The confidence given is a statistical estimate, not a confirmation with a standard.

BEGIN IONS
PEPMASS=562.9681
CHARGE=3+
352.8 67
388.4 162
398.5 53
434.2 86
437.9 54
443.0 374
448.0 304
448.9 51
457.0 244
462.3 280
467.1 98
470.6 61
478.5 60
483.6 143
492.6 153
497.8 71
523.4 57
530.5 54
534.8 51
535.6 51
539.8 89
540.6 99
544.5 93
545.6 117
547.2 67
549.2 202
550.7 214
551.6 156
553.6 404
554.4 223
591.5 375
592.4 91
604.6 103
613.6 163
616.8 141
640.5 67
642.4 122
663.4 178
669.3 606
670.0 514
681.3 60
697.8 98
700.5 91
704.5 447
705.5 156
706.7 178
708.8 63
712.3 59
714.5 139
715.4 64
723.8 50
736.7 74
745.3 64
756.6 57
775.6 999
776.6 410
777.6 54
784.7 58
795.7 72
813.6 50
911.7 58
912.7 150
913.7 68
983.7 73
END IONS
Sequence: LKDATLNGVALEGEEK
Confidence in the match: 0.99
Mods: none
Calculated monoisotopic mass: 1685.8836 Da
Backbone bonds with an ion: 8 of 15
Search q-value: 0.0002
From protein: oligopeptidase A (SELMODRAFT_439159, D8R0T9)
Organism: Selaginella moellendorffii
Fragment matches: 352.8 -> y6^2, 388.4 -> y7^2 or y3-NH3, 437.9 -> y8^2, 448.0 -> b9-H2O^2, 457.0 -> b9^2, 462.3 -> y4, 483.6 -> b10-H2O^2, 492.6 -> b10^2, 523.4 -> y10^2, 549.2 -> b11^2, 591.5 -> y5, 592.4 -> y5 isotope, 604.6 -> b12-H2O^2, 613.6 -> b12^2, 704.5 -> y6, 705.5 -> y6 isotope, 706.7 -> b14^2, 714.5 -> y14-H2O^2, 756.6 -> b7, 775.6 -> y7, 776.6 -> y7 isotope, 813.6 -> b8, 912.7 -> b9, 983.7 -> b10

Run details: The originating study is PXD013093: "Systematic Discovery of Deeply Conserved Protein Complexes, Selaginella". In terms of species, the sample is from Selaginella moellendorffii. Co-fractionation mass spectrometry of a native protein extract from the spike moss Selaginella moellendorffii to discover conserved protein complexes. One extract from green tissue was separated by size exclusion chromatography and by a triple-column ion exchange series, and each fraction was analysed by LC-MS/MS. The digestion used trypsin. The data come from Orbitrap Fusion Lumos. Fragment m/z values are accurate only to about 0.5.